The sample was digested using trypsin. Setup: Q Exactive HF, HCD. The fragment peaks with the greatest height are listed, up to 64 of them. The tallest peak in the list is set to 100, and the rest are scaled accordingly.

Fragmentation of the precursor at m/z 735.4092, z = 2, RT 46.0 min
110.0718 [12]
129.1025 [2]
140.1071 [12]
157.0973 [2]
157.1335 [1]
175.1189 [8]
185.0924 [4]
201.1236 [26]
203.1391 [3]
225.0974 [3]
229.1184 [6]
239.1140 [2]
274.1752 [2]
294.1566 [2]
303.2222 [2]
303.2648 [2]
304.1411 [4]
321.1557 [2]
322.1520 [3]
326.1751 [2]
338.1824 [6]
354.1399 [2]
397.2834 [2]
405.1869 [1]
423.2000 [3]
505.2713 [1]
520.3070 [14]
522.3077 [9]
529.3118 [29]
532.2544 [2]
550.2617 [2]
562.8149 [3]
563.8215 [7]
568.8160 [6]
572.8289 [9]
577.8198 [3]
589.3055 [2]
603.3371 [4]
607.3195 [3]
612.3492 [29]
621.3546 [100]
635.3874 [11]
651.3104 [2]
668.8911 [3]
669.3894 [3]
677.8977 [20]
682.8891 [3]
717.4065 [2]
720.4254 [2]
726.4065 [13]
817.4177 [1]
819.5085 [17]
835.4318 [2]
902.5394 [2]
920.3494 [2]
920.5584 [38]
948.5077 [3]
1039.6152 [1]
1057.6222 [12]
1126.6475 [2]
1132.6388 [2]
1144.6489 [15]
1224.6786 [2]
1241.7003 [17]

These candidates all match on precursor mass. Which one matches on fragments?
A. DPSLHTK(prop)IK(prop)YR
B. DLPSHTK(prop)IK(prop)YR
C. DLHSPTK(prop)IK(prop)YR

B = DLPSHTK(prop)IK(prop)YR. Per candidate, the matched b and y ions number 14 for A, 20 for B and 15 for C.

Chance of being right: 90%
Annotated peaks:
- y1, 175.1189
- y2, 338.1824
- y3, 522.3077
- y4, 635.3874
- y5, 819.5085
- y6, 920.5584
- y7, 1057.6222
- y7++, 529.3118
- y8, 1144.6489
- y8++, 572.8289
- y9, 1241.7003
- y9++, 621.3546
- y10++, 677.8977
- b2, 229.1184
- b3, 326.1751
- b5, 550.2617
- b6, 651.3104
- b7, 835.4318
- b8, 948.5077
- b9, 1132.6388
- y2-NH3, 321.1557
- y6-H2O, 902.5394
- y7-H2O, 1039.6152
- y7-H2O++, 520.3070
- y8-H2O, 1126.6475
- y8-H2O++, 563.8215
- y9-NH3, 1224.6786
- y9-H2O++, 612.3492
- y10-H2O++, 668.8911
- y10-NH3++, 669.3894
- b5-H2O, 532.2544
- b7-H2O, 817.4177
- a2, 201.1236
- parent-H2O++, 726.4065
- int PS-CO, 157.0973
- int PS, 185.0924
- int SH, 225.0974
- int HT, 239.1140
- int PSH-H2O, 304.1411
- int PSH, 322.1520
- int PSHT, 423.2000
- int PSHTK(prop), 607.3195
- immonium H, 110.0718